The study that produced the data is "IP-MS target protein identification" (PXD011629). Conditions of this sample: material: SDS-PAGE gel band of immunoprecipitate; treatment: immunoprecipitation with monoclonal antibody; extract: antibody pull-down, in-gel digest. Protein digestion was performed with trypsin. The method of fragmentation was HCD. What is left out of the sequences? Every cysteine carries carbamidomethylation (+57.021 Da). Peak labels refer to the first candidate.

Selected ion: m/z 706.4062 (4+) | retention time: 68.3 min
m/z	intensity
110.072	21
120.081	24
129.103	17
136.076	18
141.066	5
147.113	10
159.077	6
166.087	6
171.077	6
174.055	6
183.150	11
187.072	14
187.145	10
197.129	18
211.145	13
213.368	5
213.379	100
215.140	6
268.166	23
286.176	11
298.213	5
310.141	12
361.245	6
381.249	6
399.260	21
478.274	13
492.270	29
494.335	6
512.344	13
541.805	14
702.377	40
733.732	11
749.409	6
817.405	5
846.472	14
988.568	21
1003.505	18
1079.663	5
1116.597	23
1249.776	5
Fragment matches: 702.38 y6, 268.17 b3-18, 1116.60 y10, 399.26 b4, 110.07 immonium H, 197.13 b2-18, 1003.51 y9, 129.10 y1-18, 211.15 int(LP), 512.34 b5, 310.14 int(PPD), 183.15 int(LP-28), 286.18 b3, 147.11 y1, 187.15 a2, 494.34 b5-18, 215.14 b2, 381.25 b4-18, 817.41 y7, 298.21 int(ALL)
Call: LTALLLPPDPIVINHVISVDPSDQKK, probability 90%
PTMs: none
Chemical formula: C129H216N32O38
Calculated monoisotopic mass: 2821.5953 Da
Mass error: +0.1 ppm
Matched intensity: 48%
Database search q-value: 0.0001
Observed mass: 2821.596 Da